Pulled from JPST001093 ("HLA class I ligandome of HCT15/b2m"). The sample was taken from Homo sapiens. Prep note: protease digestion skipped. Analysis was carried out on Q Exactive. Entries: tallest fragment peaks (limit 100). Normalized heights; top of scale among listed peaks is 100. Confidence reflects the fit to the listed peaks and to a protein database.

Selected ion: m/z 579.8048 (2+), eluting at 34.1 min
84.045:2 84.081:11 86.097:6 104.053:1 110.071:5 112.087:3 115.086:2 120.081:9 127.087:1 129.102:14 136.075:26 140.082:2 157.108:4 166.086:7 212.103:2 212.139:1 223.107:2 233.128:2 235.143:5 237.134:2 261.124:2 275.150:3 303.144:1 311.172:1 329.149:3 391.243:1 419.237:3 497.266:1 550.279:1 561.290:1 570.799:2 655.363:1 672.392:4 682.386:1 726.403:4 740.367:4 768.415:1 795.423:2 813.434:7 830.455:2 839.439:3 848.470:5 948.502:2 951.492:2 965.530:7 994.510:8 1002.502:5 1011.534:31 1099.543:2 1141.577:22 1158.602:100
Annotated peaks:
166.086 y1 +F
329.149 y2 +Y
740.367 y6
839.439 y7 +V
1002.502 y8 +Y
419.237 b3 +RYV
672.392 b5 +PR
830.455 b7 +AS
497.266 b8^2 +Y
303.144 b2-17
655.363 b5-17
726.403 b6-17
813.434 b7-17
391.243 a3
570.799 parent-18^2
1158.602 parent
112.087 immonium R-17
120.081 immonium F
136.075 immonium Y
Rank 1: RYVPRASYF - 99%
Modifications: none; Chemical formula: C55H79N15O13; Calculated monoisotopic mass: 1157.5982 Da; Intensity explained: 55%; Cleavages seen: 6 of 8; Protein match: G1/S-specific cyclin-D3 (CCND3, P30281); Species: Homo sapiens